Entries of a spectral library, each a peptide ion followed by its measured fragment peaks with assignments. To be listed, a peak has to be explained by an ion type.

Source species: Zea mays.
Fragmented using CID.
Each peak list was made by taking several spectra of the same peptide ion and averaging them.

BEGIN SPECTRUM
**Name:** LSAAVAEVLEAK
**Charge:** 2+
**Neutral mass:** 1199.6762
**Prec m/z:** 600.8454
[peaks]
"218.146","48" "y(2)"
"254.146","94" "b(3)-18"
"272.158","88" "b(3)"
"329.174","37" "y(3)-18"
"343.194","189" "b(4)"
"371.183","139" "int. AVAE"
"399.222","37" "int. VAEV"
"442.255","43" "b(5)"
"460.271","232" "y(4)"
"461.267","62" "y(4) 13C"
"471.235","31" "int. EVLE"
"559.336","176" "y(5)"
"624.328","37" "b(7)-18"
"670.370","38" "y(6)-18"
"688.377","307" "y(6)"
"759.412","999" "y(7)"
"858.481","642" "y(8)"
"929.515","421" "y(9)"
"1000.551","288" "y(10)"
"1087.583","345" "y(11)"
END SPECTRUM
Match probability: 99%